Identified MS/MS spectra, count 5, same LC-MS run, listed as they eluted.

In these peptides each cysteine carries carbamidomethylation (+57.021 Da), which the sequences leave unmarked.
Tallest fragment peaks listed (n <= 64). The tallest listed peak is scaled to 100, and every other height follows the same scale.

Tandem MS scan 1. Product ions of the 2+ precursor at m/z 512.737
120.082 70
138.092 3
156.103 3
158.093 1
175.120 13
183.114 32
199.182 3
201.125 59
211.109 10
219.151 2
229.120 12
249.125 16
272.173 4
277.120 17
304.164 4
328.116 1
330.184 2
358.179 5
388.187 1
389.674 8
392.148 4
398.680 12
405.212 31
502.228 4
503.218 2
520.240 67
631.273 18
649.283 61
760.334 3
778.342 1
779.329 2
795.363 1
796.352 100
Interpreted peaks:
y1 +R: 175.120
y2 +E: 304.164
y3 +T: 405.212
y4 +N(deam): 520.240
y5 +E: 649.283
y6 +F: 796.352
y6 2+: 398.680
b2 +EV: 229.120
y1-NH3: 158.093
y3-NH3: 388.187
y4-H2O: 502.228
y4-NH3: 503.218
y5-H2O: 631.273
y6-H2O: 778.342
y6-NH3: 779.329
y6-H2O 2+: 389.674
b2-H2O: 211.109
b3-H2O: 358.179
a2: 201.125
internal FE-CO: 249.125
internal FE: 277.120
internal FEN(deam): 392.148
F immonium: 120.082
Matches:
1) EVFEN(deam)TER, probability 0.99
Molecular formula: C43H65N11O18

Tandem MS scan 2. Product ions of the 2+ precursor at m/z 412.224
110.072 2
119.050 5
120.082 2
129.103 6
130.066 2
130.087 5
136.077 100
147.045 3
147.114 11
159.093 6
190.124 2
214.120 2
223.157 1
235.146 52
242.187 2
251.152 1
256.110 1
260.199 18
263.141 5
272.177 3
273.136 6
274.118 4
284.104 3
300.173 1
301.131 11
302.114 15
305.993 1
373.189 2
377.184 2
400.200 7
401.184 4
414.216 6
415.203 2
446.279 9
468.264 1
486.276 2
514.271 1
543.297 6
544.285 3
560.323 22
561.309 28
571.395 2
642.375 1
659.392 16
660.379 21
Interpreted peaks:
y1 +K: 147.114
y2 +I: 260.199
y3 +W: 446.279
y4 +N(deam): 561.309
y5 +V: 660.379
b2 +YV: 263.141
y1-H2O: 129.103
y1-NH3: 130.087
y2-H2O: 242.187
y4-H2O: 543.297
y4-NH3: 544.285
a2: 235.146
internal WI-CO: 272.177
internal N(deam)W-CO: 274.118
internal WI: 300.173
internal N(deam)W: 302.114
internal VN(deam)W: 401.184
internal N(deam)WI: 415.203
internal VN(deam)WI: 514.271
Y immonium: 136.077
W immonium: 159.093
Matches:
1) YVN(deam)WIK, probability 0.98
Molecular formula: C41H58N8O10

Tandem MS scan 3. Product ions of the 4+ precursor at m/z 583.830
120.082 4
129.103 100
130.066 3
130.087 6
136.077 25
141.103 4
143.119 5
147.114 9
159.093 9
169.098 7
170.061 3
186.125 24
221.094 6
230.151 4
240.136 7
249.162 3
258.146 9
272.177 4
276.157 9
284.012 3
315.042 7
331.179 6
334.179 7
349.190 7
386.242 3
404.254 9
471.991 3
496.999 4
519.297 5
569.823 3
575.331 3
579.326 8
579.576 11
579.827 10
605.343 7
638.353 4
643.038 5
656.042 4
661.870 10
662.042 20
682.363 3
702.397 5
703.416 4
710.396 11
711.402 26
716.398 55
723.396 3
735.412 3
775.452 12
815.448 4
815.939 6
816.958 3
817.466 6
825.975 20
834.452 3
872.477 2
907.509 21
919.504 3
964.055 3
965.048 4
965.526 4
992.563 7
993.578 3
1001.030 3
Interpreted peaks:
y1 +K: 147.114
y2 +E: 276.157
y3 +K: 404.254
y5 +WI: 703.416
y6 +N: 817.466
y10 2+: 661.870
y11 2+ +V: 711.402
y12 2+ +K: 775.452
y13 2+ +T: 825.975
y14 2+ +Y: 907.509
y14 3+: 605.343
y15 2+ +I: 964.055
y15 3+: 643.038
y16 2+ +G: 992.563
y16 3+: 662.042
y17 3+ +Y: 716.398
b2 +GK: 186.125
b3 +Y: 349.190
b5 +GI: 519.297
b6 +Y: 682.363
b14 2+: 815.448
y1-H2O: 129.103
y1-NH3: 130.087
y2-H2O: 258.146
y3-H2O: 386.242
y11-H2O 2+: 702.397
b2-NH3: 169.098
b3-H2O: 331.179
precursor-H2O 4+: 579.326
precursor-NH3 4+: 579.576
internal YG: 221.094
internal TK: 230.151
internal YGI: 334.179
Y immonium: 136.077
W immonium: 159.093
precursor-NH3 4+ isotope: 579.827
Matches:
1) GKYGIYTKVSRYVNWIKEK, probability 0.99
Molecular formula: C110H170N28O28

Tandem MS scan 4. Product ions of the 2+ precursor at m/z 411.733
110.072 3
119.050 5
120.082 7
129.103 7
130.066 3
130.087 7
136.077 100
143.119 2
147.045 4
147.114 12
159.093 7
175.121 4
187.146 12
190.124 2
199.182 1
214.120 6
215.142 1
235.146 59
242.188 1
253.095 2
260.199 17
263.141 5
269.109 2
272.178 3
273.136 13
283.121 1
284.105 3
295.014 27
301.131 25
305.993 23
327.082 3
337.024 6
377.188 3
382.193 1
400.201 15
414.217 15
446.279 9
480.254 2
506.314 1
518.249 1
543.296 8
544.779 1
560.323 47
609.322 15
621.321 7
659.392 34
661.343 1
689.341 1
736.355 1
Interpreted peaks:
y1 +K: 147.114
y2 +I: 260.199
y3 +W: 446.279
y4 +N: 560.323
y5 +V: 659.392
b2 +YV: 263.141
b3 +N: 377.188
y1-H2O: 129.103
y1-NH3: 130.087
y2-H2O: 242.188
y4-NH3: 543.296
a2: 235.146
internal VN: 214.120
internal NW-CO: 273.136
internal NW: 301.131
internal VNW: 400.201
internal NWI: 414.217
Y immonium: 136.077
W immonium: 159.093
Matches:
1) YVNWIK, probability 0.99
Molecular formula: C41H59N9O9

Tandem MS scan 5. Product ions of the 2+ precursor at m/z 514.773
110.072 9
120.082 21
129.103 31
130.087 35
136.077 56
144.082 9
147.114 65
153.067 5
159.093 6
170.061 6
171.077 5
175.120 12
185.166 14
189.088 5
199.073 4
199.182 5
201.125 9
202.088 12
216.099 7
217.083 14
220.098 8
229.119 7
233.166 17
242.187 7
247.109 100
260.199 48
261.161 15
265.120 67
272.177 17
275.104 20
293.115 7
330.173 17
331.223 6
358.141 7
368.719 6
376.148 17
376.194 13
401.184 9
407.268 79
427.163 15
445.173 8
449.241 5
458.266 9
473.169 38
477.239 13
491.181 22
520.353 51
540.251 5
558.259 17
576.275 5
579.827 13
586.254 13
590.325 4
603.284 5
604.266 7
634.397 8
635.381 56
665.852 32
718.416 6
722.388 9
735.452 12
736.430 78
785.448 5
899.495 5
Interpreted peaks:
y1 +K: 147.114
y2 +L: 260.199
y3 +F: 407.268
y4 +I: 520.353
y5 +N(deam): 635.381
y6 +T: 736.430
y6 2+: 368.719
y7 +Y: 899.495
b2 +EY: 293.115
y1-H2O: 129.103
y1-NH3: 130.087
y2-H2O: 242.187
y6-H2O: 718.416
b2-H2O: 275.104
b4-H2O: 491.181
b5-H2O: 604.266
a2: 265.120
internal TN(deam)-CO: 189.088
internal TN(deam)-H2O: 199.073
internal N(deam)I-CO: 201.125
internal TN(deam): 217.083
internal N(deam)I: 229.119
internal IF-CO: 233.166
internal IF: 261.161
internal TN(deam)IF: 477.239
F immonium: 120.082
Y immonium: 136.077
Matches:
1) EYTN(deam)IFLK, probability 0.99
Molecular formula: C49H73N9O15

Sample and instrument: organism=Homo sapiens. The proteins were cleaved with trypsin. Fragmentation: HCD.